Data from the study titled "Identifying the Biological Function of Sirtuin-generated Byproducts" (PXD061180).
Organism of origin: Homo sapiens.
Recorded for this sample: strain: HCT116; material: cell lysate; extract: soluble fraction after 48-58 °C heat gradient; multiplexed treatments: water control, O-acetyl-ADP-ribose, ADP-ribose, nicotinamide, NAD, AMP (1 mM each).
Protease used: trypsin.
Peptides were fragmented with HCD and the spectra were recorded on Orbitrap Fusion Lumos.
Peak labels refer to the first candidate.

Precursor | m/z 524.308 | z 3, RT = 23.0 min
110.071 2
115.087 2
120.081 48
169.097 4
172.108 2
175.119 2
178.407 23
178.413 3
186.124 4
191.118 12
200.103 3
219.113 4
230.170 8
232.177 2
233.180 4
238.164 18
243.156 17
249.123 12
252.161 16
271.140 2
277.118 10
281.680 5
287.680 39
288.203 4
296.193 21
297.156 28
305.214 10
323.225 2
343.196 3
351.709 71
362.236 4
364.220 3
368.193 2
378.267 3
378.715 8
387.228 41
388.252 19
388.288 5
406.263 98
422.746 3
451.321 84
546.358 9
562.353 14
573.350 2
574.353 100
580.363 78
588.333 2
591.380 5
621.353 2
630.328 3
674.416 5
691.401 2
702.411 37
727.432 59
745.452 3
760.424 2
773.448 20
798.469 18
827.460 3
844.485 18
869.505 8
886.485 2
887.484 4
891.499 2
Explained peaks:
451.321  y1
580.363  y2
727.432  y3
364.220  y3(2+)
798.469  y4
869.505  y5
406.263  b1
574.353  b3
702.411  b4
773.448  b5
844.485  b6
562.353  y2-H2O
281.680  y2-H2O(2+)
827.460  b6-NH3
378.267  a1
546.358  a3
674.416  a4
745.452  a5
169.097  internal-PA
172.108  internal-AQ-CO
191.118  internal-AF-CO
200.103  internal-AQ
219.113  internal-AF
249.123  internal-FE-CO
271.140  internal-AQA
277.118  internal-FE
297.156  internal-PAQ
368.193  internal-PAQA
120.081  imm F
305.214  cleaved tag
Peptide call: (+304.21)-TPAQAAFEK(+304.21) (firm, 99%)
Modifications: a TMTpro tag on the N-terminus and a TMTpro tag on K9
Elemental formula: C59[13C]14H117N13[15N]4O20
Calculated monoisotopic mass: 1569.9012 Da
Bonds covered: 7 of 8
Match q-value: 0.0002
Protein match: Protein FAM32A (FAM32A, Q9Y421)
Protein's organism: Homo sapiens
Measured neutral mass: 1569.902 Da